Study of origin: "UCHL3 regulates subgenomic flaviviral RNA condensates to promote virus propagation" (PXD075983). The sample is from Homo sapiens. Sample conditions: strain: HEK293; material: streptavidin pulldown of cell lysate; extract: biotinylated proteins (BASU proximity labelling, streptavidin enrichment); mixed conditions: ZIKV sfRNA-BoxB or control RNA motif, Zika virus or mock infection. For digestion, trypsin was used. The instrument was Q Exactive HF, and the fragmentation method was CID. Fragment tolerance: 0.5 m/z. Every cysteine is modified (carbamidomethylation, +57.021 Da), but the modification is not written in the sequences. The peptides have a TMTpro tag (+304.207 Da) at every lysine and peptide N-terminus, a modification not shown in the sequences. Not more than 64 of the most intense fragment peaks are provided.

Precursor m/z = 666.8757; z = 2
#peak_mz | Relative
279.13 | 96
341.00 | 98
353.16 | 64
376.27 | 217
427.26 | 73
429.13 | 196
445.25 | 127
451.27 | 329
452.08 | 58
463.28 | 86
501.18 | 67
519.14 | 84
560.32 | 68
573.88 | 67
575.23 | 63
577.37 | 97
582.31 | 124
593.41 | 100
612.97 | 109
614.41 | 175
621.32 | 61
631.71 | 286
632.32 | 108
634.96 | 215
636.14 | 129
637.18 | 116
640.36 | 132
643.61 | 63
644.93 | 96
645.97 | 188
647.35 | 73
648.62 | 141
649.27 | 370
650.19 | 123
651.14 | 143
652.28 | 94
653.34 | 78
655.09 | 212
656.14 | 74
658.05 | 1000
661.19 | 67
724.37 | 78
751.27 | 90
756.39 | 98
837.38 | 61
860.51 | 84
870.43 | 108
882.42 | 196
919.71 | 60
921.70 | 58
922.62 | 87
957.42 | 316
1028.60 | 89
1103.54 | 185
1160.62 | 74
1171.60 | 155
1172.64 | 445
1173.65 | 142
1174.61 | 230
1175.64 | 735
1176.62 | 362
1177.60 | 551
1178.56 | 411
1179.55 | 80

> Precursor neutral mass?
Multiplying (m/z − 1.00728) by 2 gives a neutral mass of 1331.737 Da.

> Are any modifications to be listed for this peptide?
No.

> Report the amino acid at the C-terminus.
Lysine, written K.

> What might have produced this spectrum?
ASNSSMK, probability 95%

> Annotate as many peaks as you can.
451.27 y1 | 582.31 y2 | 756.39 y4 | 870.43 y5 | 957.42 y6 | 376.27 b1 | 463.28 b2 | 577.37 b3 | 751.27 b5 | 882.42 b6 | 445.25 b2-H2O | 560.32 b3-NH3 | 647.35 b4-NH3 | 658.05 precursor-H2O(2+) | 452.08 y1 M+1

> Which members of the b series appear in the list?
b1, b2, b3, b5 and b6.

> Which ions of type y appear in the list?
y1, y2, y4, y5 and y6.

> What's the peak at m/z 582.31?
m/z 582.31: y2, the last 2 residues (MK), charge 1+.